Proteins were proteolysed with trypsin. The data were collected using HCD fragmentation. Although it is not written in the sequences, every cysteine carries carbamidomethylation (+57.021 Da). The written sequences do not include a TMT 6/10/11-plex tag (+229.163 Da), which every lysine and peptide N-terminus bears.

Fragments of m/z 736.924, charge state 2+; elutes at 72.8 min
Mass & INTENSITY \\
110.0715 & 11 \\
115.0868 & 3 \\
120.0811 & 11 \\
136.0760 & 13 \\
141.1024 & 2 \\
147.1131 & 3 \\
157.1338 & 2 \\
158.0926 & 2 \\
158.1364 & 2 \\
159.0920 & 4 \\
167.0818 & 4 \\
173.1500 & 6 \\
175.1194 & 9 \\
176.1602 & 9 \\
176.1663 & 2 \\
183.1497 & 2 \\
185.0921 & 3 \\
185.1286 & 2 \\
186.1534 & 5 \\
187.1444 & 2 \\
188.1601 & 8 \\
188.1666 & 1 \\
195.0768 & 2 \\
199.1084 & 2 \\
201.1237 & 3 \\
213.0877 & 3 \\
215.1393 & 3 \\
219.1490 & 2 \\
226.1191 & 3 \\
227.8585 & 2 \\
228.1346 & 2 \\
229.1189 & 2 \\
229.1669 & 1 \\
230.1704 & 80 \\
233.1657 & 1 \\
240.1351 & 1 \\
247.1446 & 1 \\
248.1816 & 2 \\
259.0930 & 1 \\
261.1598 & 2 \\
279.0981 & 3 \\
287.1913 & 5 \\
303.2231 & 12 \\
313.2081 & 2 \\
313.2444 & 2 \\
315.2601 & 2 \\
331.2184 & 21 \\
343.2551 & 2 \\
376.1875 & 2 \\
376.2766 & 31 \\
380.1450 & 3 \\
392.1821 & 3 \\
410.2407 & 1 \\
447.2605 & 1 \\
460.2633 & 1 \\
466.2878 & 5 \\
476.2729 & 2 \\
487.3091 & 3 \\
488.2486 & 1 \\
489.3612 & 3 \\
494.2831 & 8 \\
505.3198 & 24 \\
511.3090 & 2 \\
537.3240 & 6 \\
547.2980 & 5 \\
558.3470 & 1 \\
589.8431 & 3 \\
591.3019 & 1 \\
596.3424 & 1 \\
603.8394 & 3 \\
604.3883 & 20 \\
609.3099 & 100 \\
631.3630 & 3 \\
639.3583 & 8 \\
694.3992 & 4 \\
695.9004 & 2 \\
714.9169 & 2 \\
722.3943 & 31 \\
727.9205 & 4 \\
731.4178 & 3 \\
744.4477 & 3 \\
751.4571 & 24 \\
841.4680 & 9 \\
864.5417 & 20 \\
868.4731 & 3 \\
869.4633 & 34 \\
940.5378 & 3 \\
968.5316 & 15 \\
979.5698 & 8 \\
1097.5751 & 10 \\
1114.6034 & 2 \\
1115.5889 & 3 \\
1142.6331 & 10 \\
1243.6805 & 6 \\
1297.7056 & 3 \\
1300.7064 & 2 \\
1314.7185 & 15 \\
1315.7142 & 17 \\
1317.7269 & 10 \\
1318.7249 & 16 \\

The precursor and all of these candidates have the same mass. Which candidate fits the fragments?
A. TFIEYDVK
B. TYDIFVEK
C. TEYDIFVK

It is B, TYDIFVEK. Matched b and y ions stand at 4 for A, 14 for B and 5 for C.

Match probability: 99%
Marked peaks:
120.0811  immonium F
136.0760  immonium Y
201.1237  int(DI-28)
219.1490  int(FV-28)
229.1189  int(DI)
230.1704  whole tag
233.1657  int(IF-28)
247.1446  int(FV)
261.1598  int(IF)
279.0981  int(YD)
303.2231  a1
331.2184  b1
376.1875  int(DIF)
376.2766  y1
392.1821  int(YDI)
466.2878  a2
476.2729  b2-18
487.3091  y2-18
494.2831  b2
505.3198  y2
591.3019  b3-18
604.3883  y3
609.3099  b3
694.3992  a4
722.3943  b4
727.9205  prec-18(2+)
751.4571  y4
841.4680  a5
864.5417  y5
869.4633  b5
940.5378  a6
968.5316  b6
979.5698  y6
1097.5751  b7
1142.6331  y7